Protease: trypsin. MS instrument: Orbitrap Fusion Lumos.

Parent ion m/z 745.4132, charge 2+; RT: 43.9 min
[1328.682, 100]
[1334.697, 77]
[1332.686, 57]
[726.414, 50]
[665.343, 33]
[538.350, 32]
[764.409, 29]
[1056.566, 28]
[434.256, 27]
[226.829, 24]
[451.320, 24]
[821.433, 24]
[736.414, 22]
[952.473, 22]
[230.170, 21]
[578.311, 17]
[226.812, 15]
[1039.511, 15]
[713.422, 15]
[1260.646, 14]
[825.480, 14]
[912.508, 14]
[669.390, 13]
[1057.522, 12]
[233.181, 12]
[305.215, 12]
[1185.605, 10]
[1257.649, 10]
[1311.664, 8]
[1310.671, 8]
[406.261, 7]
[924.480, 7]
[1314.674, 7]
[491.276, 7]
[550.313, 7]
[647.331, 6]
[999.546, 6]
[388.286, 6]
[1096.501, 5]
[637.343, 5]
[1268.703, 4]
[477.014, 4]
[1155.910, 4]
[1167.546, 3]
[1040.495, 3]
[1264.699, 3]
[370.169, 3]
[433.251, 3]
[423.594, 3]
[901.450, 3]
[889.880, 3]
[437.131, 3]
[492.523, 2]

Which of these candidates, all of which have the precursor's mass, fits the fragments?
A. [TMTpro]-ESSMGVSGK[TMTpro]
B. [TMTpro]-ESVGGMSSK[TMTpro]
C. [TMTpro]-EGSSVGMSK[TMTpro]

C, which is [TMTpro]-EGSSVGMSK[TMTpro]. The b and y ions that match come to 4 for A, 6 for B and 16 for C.

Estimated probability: 99%
Fragment assignments: 726.414 = y4, 665.343 = b4, 538.350 = y2, 764.409 = b5, 1056.566 = y8, 434.256 = b1, 451.320 = y1, 821.433 = b6, 736.414 = precursor-H2O++, 952.473 = b7, 578.311 = b3, 1039.511 = b8, 825.480 = y5, 912.508 = y6, 669.390 = y3, 305.215 = tag ion, 406.261 = a1, 924.480 = a7, 491.276 = b2, 550.313 = a3, 647.331 = b4-H2O, 999.546 = y7, 637.343 = a4